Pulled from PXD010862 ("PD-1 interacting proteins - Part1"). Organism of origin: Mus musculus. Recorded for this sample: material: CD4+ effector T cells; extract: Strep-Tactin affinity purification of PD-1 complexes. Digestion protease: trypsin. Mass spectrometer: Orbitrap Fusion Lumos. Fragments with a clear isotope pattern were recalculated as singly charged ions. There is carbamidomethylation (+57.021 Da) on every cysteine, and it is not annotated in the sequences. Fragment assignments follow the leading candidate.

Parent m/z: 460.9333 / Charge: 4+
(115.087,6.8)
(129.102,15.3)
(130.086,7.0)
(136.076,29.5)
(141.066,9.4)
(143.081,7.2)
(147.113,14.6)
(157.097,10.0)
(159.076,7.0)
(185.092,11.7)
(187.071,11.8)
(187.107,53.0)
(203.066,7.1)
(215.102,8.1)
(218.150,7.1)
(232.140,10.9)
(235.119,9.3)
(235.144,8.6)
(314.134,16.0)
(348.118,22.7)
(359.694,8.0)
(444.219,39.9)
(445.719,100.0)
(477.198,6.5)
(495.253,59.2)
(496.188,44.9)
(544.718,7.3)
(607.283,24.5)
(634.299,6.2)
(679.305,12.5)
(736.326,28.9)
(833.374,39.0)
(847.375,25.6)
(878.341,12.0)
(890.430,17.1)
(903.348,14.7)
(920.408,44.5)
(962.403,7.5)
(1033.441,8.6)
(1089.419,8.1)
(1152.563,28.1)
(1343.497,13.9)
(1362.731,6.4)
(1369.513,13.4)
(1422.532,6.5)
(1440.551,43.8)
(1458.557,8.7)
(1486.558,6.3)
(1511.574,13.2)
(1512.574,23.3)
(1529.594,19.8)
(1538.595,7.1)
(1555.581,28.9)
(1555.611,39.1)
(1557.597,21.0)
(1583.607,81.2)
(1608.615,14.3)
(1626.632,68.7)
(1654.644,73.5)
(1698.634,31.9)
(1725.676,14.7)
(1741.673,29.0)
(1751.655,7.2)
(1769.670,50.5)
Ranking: no reliable match
Measured neutral mass: 1839.704 Da